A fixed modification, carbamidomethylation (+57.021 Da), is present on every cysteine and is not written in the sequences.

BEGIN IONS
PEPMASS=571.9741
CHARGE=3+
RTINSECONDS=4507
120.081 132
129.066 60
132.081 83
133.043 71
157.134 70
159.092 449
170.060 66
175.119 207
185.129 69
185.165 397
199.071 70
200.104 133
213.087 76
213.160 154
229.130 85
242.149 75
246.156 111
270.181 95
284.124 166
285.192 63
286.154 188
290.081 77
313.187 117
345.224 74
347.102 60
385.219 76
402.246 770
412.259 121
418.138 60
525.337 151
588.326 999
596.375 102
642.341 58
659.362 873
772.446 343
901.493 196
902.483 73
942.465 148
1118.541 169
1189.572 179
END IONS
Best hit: VLGAALAGCELAWGVAR [almost certain]
Mods: only the fixed ones; Elemental formula: C76H124N22O21S; Monoisotopic mass: 1712.9032 Da; Error: -1.6 ppm; Explained intensity: 90%; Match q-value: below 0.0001; Protein match: Perilipin-1 (PLIN1, O60240); Measured neutral mass: 1712.900 Da; Residues the ladder does not order: V1-L2, G8-C9
Labelled peaks: {"y5": 588.326, "y6": 659.362, "y4": 402.246, "imm W": 159.092, "a2": 185.165, "y7": 772.446, "y1": 175.119, "y8": 901.493, "y5-NH3++": 286.154, "y11": 1189.572, "y10": 1118.541, "b2": 213.160, "b6": 525.337, "b10": 942.465, "internal GAA": 200.104, "b5": 412.259, "internal LGAA": 313.187, "y2": 246.156, "b7": 596.375, "b3": 270.181, "y2-NH3": 229.130, "internal CE": 290.081, "y4-NH3": 385.219, "internal LGA": 242.149, "y3": 345.224, "imm C(cam)": 133.043, "internal AL-CO": 157.134, "internal AL": 185.129, "internal GCE": 347.102, "internal GA": 129.066, "internal AGCE": 418.138, "y6-NH3": 642.341}

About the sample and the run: Material from Homo sapiens was analysed. Recorded for this sample: material: subcutaneous abdominal adipose tissue; clinical group: morbid obesity; time: baseline (at surgery). The protease used was trypsin. The peptide ions were fragmented by HCD; the mass spectrometer was Q Exactive HF.